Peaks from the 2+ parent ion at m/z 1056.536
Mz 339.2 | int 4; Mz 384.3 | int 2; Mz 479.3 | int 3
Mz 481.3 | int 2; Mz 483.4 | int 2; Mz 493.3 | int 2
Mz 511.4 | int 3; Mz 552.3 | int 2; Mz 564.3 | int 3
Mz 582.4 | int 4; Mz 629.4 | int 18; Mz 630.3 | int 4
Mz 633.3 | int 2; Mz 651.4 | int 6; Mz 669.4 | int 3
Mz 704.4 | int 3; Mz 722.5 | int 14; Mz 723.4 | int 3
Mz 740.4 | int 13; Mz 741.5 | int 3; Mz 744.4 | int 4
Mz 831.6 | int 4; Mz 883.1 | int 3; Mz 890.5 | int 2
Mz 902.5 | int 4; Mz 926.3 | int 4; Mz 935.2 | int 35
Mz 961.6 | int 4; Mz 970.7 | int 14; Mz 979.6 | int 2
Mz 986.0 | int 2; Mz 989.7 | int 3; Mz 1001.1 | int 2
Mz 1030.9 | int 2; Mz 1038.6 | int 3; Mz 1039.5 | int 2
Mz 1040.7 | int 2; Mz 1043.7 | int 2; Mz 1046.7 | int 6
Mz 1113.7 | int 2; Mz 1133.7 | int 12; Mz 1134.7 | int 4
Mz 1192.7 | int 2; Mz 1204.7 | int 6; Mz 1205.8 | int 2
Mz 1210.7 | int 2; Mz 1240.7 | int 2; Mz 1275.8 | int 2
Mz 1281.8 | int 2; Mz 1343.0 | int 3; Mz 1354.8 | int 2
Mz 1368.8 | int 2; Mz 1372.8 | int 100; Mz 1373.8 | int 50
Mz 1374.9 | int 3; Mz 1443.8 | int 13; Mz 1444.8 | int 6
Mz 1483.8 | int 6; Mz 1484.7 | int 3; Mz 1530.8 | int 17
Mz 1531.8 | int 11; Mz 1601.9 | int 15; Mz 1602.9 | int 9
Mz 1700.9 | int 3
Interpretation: TAAPAVASAPAASGSASDPLMLR (firm)
Molecular formula: C89H150N26O31S
Share of listed intensity explained: 89%
Bond coverage: 15 of 22
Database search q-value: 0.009
Cleavage: one end was not made by the enzyme
Marked peaks:
493.3,b6-H2O+
511.4,b6+
564.3,b7-H2O+
582.4,b7+
629.4,y5+
630.3,y5+ isotope
651.4,b8-H2O+
669.4,b8+
722.5,b9-H2O+
740.4,b9+
741.5,b9+ isotope
744.4,y6+
831.6,y7+
890.5,b11-H2O+
902.5,y8+
935.2,y20++
961.6,b12-H2O+
970.7,y21++
979.6,b12+
989.7,y9+
1038.6,a13+
1046.7,y10+
1133.7,y11+
1134.7,y11+ isotope
1192.7,b15-H2O+
1204.7,y12+
1205.8,y12+ isotope
1210.7,b15+
1281.8,b16+
1354.8,y14-H2O+
1368.8,b17+
1372.8,y14+
1373.8,y14+ isotope
1443.8,y15+
1444.8,y15+ isotope
1483.8,b18+
1484.7,b18+ isotope
1530.8,y16+
1531.8,y16+ isotope
1601.9,y17+
1602.9,y17+ isotope
1700.9,y18+

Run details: The sample under study is from Chlamydomonas reinhardtii. enzyme=trypsin. Expect fragment mass errors of up to 0.5 m/z.